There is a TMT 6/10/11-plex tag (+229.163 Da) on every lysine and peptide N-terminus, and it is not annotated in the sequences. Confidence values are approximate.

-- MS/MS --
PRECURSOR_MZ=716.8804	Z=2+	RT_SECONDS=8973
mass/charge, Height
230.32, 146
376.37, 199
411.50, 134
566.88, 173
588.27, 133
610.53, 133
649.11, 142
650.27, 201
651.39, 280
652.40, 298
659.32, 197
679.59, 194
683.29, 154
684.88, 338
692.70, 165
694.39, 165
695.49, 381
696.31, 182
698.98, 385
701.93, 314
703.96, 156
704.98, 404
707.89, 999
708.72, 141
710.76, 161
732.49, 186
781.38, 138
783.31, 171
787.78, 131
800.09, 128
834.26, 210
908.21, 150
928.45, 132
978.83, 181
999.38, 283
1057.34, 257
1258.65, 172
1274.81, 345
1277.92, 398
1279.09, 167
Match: GFSEMFEK
Probability correct: 98%
Mods: only the fixed ones | Theoretical neutral mass: 1431.7474 Da | Precursor error: -0.8 ppm | Matched intensity: 29% | Cleavages seen: 5 of 7 | Measured neutral mass: 1431.746 Da
Marked peaks: 376.37 y1, 650.27 b4, 652.40 y3, 707.89 p-H2O++, 781.38 b5, 783.31 y4, 928.45 b6, 999.38 y6, 1057.34 b7

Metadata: Peptides were produced with trypsin as the protease. Peptides were fragmented with CID and the spectra were recorded on Orbitrap Fusion Lumos. Fragment masses are of low resolution, good to about 0.5 m/z.